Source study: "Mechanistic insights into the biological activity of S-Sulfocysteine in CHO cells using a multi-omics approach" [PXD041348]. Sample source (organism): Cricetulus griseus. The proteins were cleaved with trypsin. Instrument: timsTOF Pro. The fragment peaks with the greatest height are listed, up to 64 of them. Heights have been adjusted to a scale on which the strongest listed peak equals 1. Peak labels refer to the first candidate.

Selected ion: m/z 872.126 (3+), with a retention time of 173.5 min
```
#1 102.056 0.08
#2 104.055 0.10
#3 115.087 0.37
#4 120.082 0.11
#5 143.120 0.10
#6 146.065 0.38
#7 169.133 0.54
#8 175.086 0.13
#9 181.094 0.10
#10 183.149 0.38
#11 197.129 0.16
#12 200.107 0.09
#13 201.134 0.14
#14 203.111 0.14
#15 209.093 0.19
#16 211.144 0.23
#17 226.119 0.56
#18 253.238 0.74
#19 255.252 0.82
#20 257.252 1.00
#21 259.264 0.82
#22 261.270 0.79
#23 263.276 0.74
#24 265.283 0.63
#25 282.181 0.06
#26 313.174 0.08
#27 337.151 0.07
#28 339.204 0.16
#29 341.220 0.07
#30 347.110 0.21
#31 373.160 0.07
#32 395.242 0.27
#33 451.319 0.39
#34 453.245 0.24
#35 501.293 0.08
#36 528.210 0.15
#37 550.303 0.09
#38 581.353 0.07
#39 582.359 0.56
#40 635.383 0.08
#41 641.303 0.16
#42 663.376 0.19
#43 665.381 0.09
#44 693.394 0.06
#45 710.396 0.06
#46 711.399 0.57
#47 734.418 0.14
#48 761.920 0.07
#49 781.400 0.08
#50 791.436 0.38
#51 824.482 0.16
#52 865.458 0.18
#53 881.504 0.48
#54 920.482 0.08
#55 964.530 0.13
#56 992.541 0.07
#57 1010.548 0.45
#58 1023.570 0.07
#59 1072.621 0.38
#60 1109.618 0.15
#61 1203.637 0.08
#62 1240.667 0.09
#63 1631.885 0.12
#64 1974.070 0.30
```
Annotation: 451.319 is y1+ +K[TMTpro]; 582.359 is y2+ +M; 711.399 is y3+ +E; 824.482 is y4+ +L; 881.504 is y5+ +G; 1010.548 is y6+ +E; 1109.618 is y7+ +V; 1240.667 is y8+ +M; 1974.070 is y16+; 528.210 is b4+; 641.303 is b5+ +L; 693.394 is y3-H2O+; 992.541 is y6-H2O+; 1631.885 is y12-H2O+; 146.065 is a1+; 282.181 is internal-PLA; 339.204 is internal-PQL; 453.245 is internal-PVGAQ; 102.056 is Imm-E; 104.055 is Imm-M
Proposed peptide: [Acetyl]-MEPQLPVGAQPLAMVEGLEMK[TMTpro] - 0.99
Formula: C109[13C]7H193N25[15N]2O34S3
Explained intensity: 29%
Source protein: Inositol polyphosphate 5-phosphatase OCRL (Ocrl, A0A8C2M2J4)
Residues: 1-21
Taxon: Cricetulus griseus
Observed mass: 2613.356 Da
Residues the ladder does not order: M1-Q4, P6-A13